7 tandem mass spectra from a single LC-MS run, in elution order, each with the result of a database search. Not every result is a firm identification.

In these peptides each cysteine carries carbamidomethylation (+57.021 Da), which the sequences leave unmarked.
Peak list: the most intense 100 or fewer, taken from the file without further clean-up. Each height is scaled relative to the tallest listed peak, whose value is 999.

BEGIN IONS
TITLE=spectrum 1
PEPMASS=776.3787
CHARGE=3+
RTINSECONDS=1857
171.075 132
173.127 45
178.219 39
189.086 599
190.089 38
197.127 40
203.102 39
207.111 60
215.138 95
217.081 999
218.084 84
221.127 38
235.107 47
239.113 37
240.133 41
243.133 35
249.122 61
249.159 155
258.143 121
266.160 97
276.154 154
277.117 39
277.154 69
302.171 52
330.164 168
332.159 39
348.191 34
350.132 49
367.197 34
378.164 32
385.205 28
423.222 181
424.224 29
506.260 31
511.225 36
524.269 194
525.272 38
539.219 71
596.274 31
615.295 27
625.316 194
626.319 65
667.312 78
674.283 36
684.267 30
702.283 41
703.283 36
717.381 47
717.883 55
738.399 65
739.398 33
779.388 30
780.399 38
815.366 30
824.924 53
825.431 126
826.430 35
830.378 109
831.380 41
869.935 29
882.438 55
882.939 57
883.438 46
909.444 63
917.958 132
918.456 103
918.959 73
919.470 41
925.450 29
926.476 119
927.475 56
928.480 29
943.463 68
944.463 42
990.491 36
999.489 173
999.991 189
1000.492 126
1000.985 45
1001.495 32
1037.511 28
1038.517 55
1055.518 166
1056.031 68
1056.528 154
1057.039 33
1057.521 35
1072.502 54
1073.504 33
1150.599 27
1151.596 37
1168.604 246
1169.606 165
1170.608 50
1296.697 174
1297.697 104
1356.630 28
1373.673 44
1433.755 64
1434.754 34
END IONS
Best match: SEIYAN(+0.98)NTHKIETSITTFEK [high, 90%] or SEIYANN(+0.98)THKIETSITTFEK [very low, 5%]
The doubt is over which residue is modified.
Formula: C102H159N25O37
Calculated monoisotopic mass: 2326.1329 Da
Mass error: -8.0 ppm
Protein match: Phosphate acetyltransferase (Fjoh_3529, A5FE25)
Position in protein: 330-349
Protein's organism: Flavobacterium johnsoniae
Stretches of unproven order: S1-E2, N7-T8, E19-K20
Fragment annotation (top candidate): 189.086 is a2 | 190.089 is a2 iso1 | 197.127 is internal IT-H2O | 203.102 is internal TT | 207.111 is internal YA-CO | 215.138 is internal IT | 217.081 is b2 | 218.084 is b2 iso1 | 221.127 is internal TF-CO | 235.107 is internal YA | 239.113 is internal TH | 243.133 is internal EI | 249.122 is internal TF | 249.159 is internal IY-CO | 258.143 is y2-H2O | 266.160 is internal HK | 276.154 is y2 | 277.117 is internal FE | 277.154 is internal IY | 302.171 is a3 | 330.164 is b3 | 348.191 is internal IYA | 350.132 is internal YAN(+0.98) | 378.164 is internal TFE | 423.222 is y3 | 424.224 is y3 iso1 | 506.260 is y4-H2O | 524.269 is y4 | 525.272 is y4 iso1 | 625.316 is y5 | 626.319 is y5 iso1 | 717.381 is y12++ | 717.883 is y12++ iso1 | 738.399 is y6 | 739.398 is y6 iso1 | 824.924 is y14++ | 825.431 is y7 | 826.430 is y7 iso1 | 882.438 is y15++ | 882.939 is y15++ iso1 | 883.438 is y15++ iso2 | 909.444 is y8-NH3 | 917.958 is y16++ | 918.456 is y16++ iso1 | 918.959 is y16++ iso2 | 926.476 is y8 | 927.475 is y8 iso1 | 928.480 is y8 iso2 | 990.491 is y17-H2O++ | 999.489 is y17++ | 999.991 is y17++ iso1 | 1000.492 is y17++ iso2 | 1000.985 is y17++ iso3 | 1037.511 is y9-H2O | 1055.518 is y9 | 1056.528 is y9 iso1 | 1150.599 is y10-H2O | 1151.596 is y10-H2O iso1 | 1168.604 is y10 | 1169.606 is y10 iso1 | 1170.608 is y10 iso2 | 1296.697 is y11 | 1297.697 is y11 iso1 | 1433.755 is y12 | 1434.754 is y12 iso1

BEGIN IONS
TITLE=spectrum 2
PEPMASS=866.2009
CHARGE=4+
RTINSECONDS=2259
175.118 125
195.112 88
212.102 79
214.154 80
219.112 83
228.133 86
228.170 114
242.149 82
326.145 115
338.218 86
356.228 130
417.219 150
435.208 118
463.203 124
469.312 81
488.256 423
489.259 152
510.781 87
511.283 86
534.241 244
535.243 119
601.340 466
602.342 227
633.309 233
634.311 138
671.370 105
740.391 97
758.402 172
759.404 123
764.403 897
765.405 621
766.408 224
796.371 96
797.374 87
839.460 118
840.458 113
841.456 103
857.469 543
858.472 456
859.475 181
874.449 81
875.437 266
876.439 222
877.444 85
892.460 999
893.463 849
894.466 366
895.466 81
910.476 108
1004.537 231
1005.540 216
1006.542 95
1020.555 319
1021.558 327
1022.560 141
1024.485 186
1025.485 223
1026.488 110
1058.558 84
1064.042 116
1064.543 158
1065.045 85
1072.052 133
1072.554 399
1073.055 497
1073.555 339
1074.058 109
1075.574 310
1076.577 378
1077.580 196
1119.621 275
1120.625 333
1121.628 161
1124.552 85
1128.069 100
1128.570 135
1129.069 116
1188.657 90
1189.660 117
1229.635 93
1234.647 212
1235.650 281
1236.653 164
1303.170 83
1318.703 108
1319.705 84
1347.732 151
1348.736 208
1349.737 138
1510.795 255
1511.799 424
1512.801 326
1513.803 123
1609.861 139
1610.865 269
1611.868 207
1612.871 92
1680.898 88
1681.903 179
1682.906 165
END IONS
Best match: KVQLSDSVFAIEPNNHAVYLDVKQYLANQR at M+2 [moderate, 75%] or KVQLSDSVFAIEPN(+0.98)NHAVYLDVKQYLANQR at M+1 [very low, 10%] or KVQLSDSVFAIEPNN(+0.98)HAVYLDVKQYLANQR at M+1 [very low, 10%]
Deamidation and a 13C precursor both add about 1 Da.
Protein match: Large ribosomal subunit protein uL4 (rplD, A5FMY0)
Position in protein: 16-45
Protein's organism: Flavobacterium johnsoniae
Fragment annotation (top candidate): 175.118 is y1 | 212.102 is internal PN | 214.154 is internal QL-CO | 219.112 is internal FA | 228.133 is internal VQ | 228.170 is b2 | 242.149 is internal QL | 326.145 is internal PNN | 338.218 is b3-H2O | 356.228 is b3 | 417.219 is y3 | 463.203 is internal PNNH | 469.312 is b4 | 488.256 is y4 | 489.259 is y4 iso1 | 510.781 is y8++ | 511.283 is y8++ iso1 | 534.241 is internal PNNHA | 535.243 is internal PNNHA iso1 | 601.340 is y5 | 602.342 is y5 iso1 | 633.309 is internal PNNHAV | 634.311 is internal PNNHAV iso1 | 671.370 is b6 | 740.391 is b7-H2O | 758.402 is b7 | 759.404 is b7 iso1 | 764.403 is y6 | 765.405 is y6 iso1 | 766.408 is y6 iso2 | 839.460 is b8-H2O | 840.458 is b8-H2O iso1 | 841.456 is b8-H2O iso2 | 857.469 is b8 | 858.472 is b8 iso1 | 859.475 is b8 iso2 | 875.437 is y7-NH3 | 876.439 is y7-NH3 iso1 | 877.444 is y7-NH3 iso2 | 892.460 is y7 | 893.463 is y7 iso1 | 894.466 is y7 iso2 | 895.466 is y7 iso3 | 1004.537 is b9 | 1005.540 is b9 iso1 | 1006.542 is b9 iso2 | 1020.555 is y8 | 1021.558 is y8 iso1 | 1022.560 is y8 iso2 | 1072.052 is y18++ | 1072.554 is y18++ iso1 | 1073.055 is y18++ iso2 | 1073.555 is y18++ iso3 | 1075.574 is b10 | 1076.577 is b10 iso1 | 1077.580 is b10 iso2 | 1119.621 is y9 | 1120.625 is y9 iso1 | 1121.628 is y9 iso2 | 1128.069 is y19-NH3++ | 1128.570 is y19-NH3++ iso1 | 1129.069 is y19-NH3++ iso2 | 1188.657 is b11 | 1189.660 is b11 iso1 | 1234.647 is y10 | 1235.650 is y10 iso1 | 1236.653 is y10 iso2 | 1347.732 is y11 | 1348.736 is y11 iso1 | 1349.737 is y11 iso2 | 1510.795 is y12 | 1511.799 is y12 iso1 | 1512.801 is y12 iso2 | 1513.803 is y12 iso3 | 1609.861 is y13 | 1610.865 is y13 iso1 | 1611.868 is y13 iso2 | 1612.871 is y13 iso3 | 1680.898 is y14 | 1681.903 is y14 iso1 | 1682.906 is y14 iso2

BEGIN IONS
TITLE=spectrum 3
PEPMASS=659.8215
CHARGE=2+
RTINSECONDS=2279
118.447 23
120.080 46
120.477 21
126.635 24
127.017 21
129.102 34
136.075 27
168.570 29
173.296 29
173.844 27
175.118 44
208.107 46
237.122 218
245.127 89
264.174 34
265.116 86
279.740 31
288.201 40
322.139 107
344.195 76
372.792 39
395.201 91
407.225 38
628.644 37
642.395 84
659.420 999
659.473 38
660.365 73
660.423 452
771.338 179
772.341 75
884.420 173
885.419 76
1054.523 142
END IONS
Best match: TYGILGGFDYGR [very high, 99%]
Formula: C61H87N15O18
Calculated monoisotopic mass: 1317.6354 Da
Mass error: -5.2 ppm
Protein match: Metallophosphoesterase (Fjoh_4929, A5FA43)
Position in protein: 1181-1192
Protein's organism: Flavobacterium johnsoniae
Cleavage: one end was not made by the enzyme
Stretches of unproven order: T1-Y2, G6-D9, Y10-G11
Fragment annotation: 120.080 is Imm-F | 136.075 is Imm-Y | 175.118 is y1 | 237.122 is a2 | 265.116 is b2 | 322.139 is b3 | 395.201 is y3 | 771.338 is y7 | 772.341 is y7 iso1 | 884.420 is y8 | 885.419 is y8 iso1 | 1054.523 is y10

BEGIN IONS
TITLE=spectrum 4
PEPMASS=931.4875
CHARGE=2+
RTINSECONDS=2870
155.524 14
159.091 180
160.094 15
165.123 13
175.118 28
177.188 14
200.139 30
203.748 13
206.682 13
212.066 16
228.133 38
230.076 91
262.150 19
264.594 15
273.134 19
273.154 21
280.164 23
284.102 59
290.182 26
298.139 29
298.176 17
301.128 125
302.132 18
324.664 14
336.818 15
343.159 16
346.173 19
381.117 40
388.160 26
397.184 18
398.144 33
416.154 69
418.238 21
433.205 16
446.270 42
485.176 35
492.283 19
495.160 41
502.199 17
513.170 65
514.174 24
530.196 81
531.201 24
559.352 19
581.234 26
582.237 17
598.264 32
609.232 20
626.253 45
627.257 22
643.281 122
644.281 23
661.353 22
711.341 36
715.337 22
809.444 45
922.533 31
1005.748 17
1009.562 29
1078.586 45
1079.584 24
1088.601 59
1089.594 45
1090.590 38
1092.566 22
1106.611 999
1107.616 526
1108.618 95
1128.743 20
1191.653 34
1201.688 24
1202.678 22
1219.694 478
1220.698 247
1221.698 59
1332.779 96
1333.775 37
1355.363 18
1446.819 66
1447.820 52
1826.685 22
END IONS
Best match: DNWNILPSLSYIGVSR(+28.03) [low, 55%]
Fragment annotation: 159.091 is Imm-W | 160.094 is Imm-W iso1 | 200.139 is internal NI-CO | 212.066 is b2-H2O | 228.133 is internal NI | 230.076 is b2 | 273.134 is internal NW-CO | 273.154 is y2-NH3 | 280.164 is internal LPS-H2O | 290.182 is y2 | 298.176 is internal LPS | 301.128 is internal NW | 302.132 is internal NW iso1 | 388.160 is a3 | 398.144 is b3-H2O | 416.154 is b3 | 446.270 is y4 | 502.199 is a4 | 513.170 is b4-NH3 | 514.174 is b4-NH3 iso1 | 530.196 is b4 | 531.201 is b4 iso1 | 559.352 is y5 | 626.253 is b5-NH3 | 627.257 is b5-NH3 iso1 | 643.281 is b5 | 644.281 is b5 iso1 | 661.353 is internal PSLSYI | 809.444 is y7 | 922.533 is y8 | 1009.562 is y9 | 1088.601 is y10-H2O | 1106.611 is y10 | 1107.616 is y10 iso1 | 1108.618 is y10 iso2 | 1201.688 is y11-H2O | 1219.694 is y11 | 1220.698 is y11 iso1 | 1221.698 is y11 iso2 | 1332.779 is y12 | 1333.775 is y12 iso1 | 1446.819 is y13 | 1447.820 is y13 iso1

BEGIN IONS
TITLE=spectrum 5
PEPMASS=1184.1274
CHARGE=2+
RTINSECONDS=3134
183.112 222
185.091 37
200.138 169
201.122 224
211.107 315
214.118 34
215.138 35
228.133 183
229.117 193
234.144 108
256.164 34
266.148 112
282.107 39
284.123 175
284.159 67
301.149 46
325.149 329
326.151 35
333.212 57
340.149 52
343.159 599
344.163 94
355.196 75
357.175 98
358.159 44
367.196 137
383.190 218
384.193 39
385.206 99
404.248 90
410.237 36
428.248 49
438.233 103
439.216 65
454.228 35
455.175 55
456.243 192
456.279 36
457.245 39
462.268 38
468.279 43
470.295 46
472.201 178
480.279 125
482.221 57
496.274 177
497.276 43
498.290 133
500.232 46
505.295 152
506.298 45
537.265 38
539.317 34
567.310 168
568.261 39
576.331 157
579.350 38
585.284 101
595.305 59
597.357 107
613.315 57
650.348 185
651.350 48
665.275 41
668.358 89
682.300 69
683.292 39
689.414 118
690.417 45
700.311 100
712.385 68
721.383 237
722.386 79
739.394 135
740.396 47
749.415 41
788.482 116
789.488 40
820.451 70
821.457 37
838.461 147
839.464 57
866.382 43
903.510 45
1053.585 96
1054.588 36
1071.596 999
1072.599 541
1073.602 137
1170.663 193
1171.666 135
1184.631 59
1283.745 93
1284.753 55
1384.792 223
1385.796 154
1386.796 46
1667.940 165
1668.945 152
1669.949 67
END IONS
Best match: (+42.01)-SVNLEDPSVTLVPADVLATAVSK [high, 85%]
Formula: C104H175N25O37
Calculated monoisotopic mass: 2366.2581 Da
Mass error: -7.5 ppm
Protein match: Beta sliding clamp (Fjoh_2720, A5FGC6)
Position in protein: 118-140
Protein's organism: Flavobacterium johnsoniae
Stretches of unproven order: S1-V2, P7-V9, P13-A14, S22-K23
Fragment annotation: 185.091 is internal PS | 200.138 is internal NL-CO | 201.122 is a2 | 211.107 is b2-H2O | 214.118 is internal VN | 215.138 is internal TL | 228.133 is internal NL | 229.117 is b2 | 234.144 is y2 | 266.148 is internal PSV-H2O | 284.123 is internal PAD | 284.159 is internal PSV | 325.149 is b3-H2O | 326.151 is b3-H2O iso1 | 333.212 is y3 | 340.149 is internal LED-H2O | 343.159 is b3 | 344.163 is b3 iso1 | 357.175 is internal NLE | 358.159 is internal LED | 383.190 is internal VPAD | 384.193 is internal VPAD iso1 | 385.206 is internal PSVT | 404.248 is y4 | 428.248 is a4 | 438.233 is b4-H2O | 439.216 is b4-NH3 | 456.243 is b4 | 457.245 is b4 iso1 | 472.201 is internal NLED | 496.274 is internal PADVL | 497.276 is internal PADVL iso1 | 498.290 is internal PSVTL | 505.295 is y5 | 506.298 is y5 iso1 | 567.310 is internal PADVLA | 568.261 is b5-NH3 | 576.331 is y6 | 585.284 is b5 | 597.357 is internal PSVTLV | 682.300 is b6-H2O | 689.414 is y7 | 690.417 is y7 iso1 | 700.311 is b6 | 788.482 is y8 | 789.488 is y8 iso1 | 866.382 is b8-H2O | 903.510 is y9 | 1053.585 is y11-H2O | 1054.588 is y11-H2O iso1 | 1071.596 is y11 | 1072.599 is y11 iso1 | 1073.602 is y11 iso2 | 1170.663 is y12 | 1171.666 is y12 iso1 | 1283.745 is y13 | 1284.753 is y13 iso1 | 1384.792 is y14 | 1385.796 is y14 iso1 | 1386.796 is y14 iso2 | 1667.940 is y17 | 1668.945 is y17 iso1 | 1669.949 is y17 iso2

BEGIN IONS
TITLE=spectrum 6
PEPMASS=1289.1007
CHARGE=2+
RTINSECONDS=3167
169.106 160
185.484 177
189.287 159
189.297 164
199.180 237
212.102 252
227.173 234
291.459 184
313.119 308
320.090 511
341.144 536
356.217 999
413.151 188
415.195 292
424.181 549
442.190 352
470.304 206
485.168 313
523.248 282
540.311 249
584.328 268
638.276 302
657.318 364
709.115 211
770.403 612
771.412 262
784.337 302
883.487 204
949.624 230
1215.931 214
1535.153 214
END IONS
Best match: IIELWDLGQQIPNETVNEN(+0.98)GM(+15.99)F [low, 60%]
Fragment annotation: 199.180 is a2 | 227.173 is b2 | 313.119 is y2 | 320.090 is internal N(+0.98)GM(+15.99) | 341.144 is internal PNE | 356.217 is b3 | 415.195 is internal LWD | 442.190 is internal PNET | 485.168 is y4 | 770.403 is b6 | 771.412 is b6 iso1 | 883.487 is b7

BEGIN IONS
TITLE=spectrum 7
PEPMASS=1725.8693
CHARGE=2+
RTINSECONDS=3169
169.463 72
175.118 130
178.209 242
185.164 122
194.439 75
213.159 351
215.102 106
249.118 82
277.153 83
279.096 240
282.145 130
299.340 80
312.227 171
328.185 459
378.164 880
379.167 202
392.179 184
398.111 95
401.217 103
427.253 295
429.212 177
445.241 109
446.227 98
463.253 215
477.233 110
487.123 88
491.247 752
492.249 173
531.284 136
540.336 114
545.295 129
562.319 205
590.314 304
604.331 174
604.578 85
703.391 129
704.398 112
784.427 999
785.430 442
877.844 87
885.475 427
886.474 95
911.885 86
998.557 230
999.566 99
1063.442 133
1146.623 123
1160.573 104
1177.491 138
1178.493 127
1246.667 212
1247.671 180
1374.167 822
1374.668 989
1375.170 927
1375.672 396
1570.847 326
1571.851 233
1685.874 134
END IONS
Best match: YDVLVLPPSFPYGGMENPNLTFLTPGVIAGDR at M+1 [high, 90%]
Formula: C160H241N37O46S
Calculated monoisotopic mass: 3448.7377 Da
Protein match: Aminopeptidase N (Fjoh_1551, A5FJN6)
Position in protein: 271-302
Protein's organism: Flavobacterium johnsoniae
Stretches of unproven order: Y1-D2, P7-N17, P18-L20, T21-F22, P25-V27, I28-D31
Fragment annotation: 175.118 is y1 | 185.164 is internal VL-CO | 213.159 is internal VL | 215.102 is internal DV | 279.096 is b2 | 282.145 is internal PPS | 312.227 is internal VLV | 328.185 is internal DVL | 378.164 is b3 | 379.167 is b3 iso1 | 427.253 is internal DVLV | 429.212 is internal PPSF | 463.253 is a4 | 491.247 is b4 | 492.249 is b4 iso1 | 531.284 is y5 | 562.319 is a5 | 590.314 is b5 | 784.427 is y8 | 785.430 is y8 iso1 | 885.475 is y9 | 886.474 is y9 iso1 | 998.557 is y10 | 999.566 is y10 iso1 | 1246.667 is y12 | 1247.671 is y12 iso1 | 1374.167 is y26++ | 1374.668 is y26++ iso1 | 1375.170 is y26++ iso2 | 1375.672 is y26++ iso3 | 1570.847 is y15 | 1571.851 is y15 iso1

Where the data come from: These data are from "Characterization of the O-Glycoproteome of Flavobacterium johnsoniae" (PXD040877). Taxonomy: Flavobacterium johnsoniae UW101. Sample details: strain: UW101; material: soluble fraction; extract: SDS-PAGE gel bands, trypsin digest. Proteolysis: trypsin. Analysis was carried out on Orbitrap Fusion Lumos.